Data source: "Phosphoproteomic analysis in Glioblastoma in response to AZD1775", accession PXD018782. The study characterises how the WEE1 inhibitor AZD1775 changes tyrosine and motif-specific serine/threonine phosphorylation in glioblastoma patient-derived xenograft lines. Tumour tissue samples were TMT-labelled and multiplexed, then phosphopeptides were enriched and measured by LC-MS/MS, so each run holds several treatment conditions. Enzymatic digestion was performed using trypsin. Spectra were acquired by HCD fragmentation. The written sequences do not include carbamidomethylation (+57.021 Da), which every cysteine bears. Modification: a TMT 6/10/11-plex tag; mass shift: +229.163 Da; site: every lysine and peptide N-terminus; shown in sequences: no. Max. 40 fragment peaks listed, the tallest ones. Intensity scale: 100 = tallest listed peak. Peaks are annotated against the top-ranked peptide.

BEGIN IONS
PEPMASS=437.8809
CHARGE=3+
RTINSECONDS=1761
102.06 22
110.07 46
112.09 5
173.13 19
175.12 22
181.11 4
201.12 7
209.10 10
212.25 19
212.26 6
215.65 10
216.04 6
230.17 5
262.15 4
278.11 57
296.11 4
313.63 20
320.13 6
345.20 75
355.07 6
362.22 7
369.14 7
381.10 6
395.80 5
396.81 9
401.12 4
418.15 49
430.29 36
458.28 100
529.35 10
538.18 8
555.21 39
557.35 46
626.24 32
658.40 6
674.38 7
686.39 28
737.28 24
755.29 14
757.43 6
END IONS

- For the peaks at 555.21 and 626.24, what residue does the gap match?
  The spacing of 71.03 matches alanine (A), whose residue mass is 71.04.

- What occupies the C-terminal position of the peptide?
  Residue: arginine (R).

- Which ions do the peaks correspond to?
  immonium E at 102.06, immonium H at 110.07, immonium R-NH3 at 112.09, y1 at 175.12, int. AH-CO at 181.11, int. AH at 209.10, immonium Y(ph) at 216.04, tag ion at 230.17, y3++ at 278.11, y4++ at 313.63, b1 at 345.20, y5-H2O++ at 369.14, int. HY(ph) at 381.10, y2-NH3 at 401.12, y2 at 418.15, a2 at 430.29, b2 at 458.28, a3 at 529.35, y3-NH3 at 538.18, y3 at 555.21, b3 at 557.35, y4 at 626.24, a4 at 658.40, b4 at 686.39, y5-H2O at 737.28, y5 at 755.29, b5 at 757.43

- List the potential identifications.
  DIVEAHY(ph)R
ID confidence: 0.99
Next best: none found

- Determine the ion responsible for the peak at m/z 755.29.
  m/z 755.29 is labelled y5, which refers to the last 5 residues (EAHYR), charge 1+.

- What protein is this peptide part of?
  Glutamine synthetase (GLUL, P15104), residues 174 to 181.

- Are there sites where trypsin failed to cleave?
  No missed cleavages.